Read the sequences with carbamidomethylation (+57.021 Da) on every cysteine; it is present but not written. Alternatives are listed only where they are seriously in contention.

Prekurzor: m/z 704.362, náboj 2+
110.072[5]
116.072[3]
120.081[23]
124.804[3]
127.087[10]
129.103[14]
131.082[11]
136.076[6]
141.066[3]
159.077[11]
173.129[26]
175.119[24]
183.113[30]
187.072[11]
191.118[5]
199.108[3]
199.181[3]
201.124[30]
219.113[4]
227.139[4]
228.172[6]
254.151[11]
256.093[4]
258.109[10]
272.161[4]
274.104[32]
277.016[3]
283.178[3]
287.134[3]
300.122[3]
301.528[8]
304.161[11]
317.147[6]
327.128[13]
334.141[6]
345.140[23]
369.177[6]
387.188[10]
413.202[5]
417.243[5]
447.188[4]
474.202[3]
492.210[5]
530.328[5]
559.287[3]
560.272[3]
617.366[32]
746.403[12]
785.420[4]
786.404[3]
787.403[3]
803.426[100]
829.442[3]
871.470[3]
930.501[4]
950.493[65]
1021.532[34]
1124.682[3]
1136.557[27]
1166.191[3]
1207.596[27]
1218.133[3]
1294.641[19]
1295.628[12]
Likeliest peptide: ISADAFGESLIER
Estimated probability: 99%
Modifications: none; Matched intensity: 81%; Bond coverage: 12 of 12; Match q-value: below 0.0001; Order not fixed by the main ion series: none
Matched peaks: immonium F 120.08; int SA-CO 131.08; int SA-H2O 141.07; int SA 159.08; a2 173.13; y1 175.12; b2-H2O 183.11; int AD 187.07; int AF-CO 191.12; b2 201.12; int AF 219.11; b3-H2O 254.15; int SAD-H2O 256.09; int ADA 258.11; b3 272.16; int SAD 274.10; y2-NH3 287.13; y2 304.16; int DAF 334.14; int SADA 345.14; b4-H2O 369.18; b4 387.19; y3 417.24; y4 530.33; y10-NH3 2+ 560.27; y5 617.37; y6 746.40; y7-H2O 785.42; y7-NH3 786.40; y7 803.43; y8 950.49; y9 1021.53; y10 1136.56; y11 1207.60; y12 1294.64

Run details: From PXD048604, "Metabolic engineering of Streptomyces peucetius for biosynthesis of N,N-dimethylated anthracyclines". The analysed material came from Streptomyces peucetius subsp. caesius. The sample was digested using trypsin. Tandem mass spectra were obtained on Q Exactive HF by means of HCD fragmentation.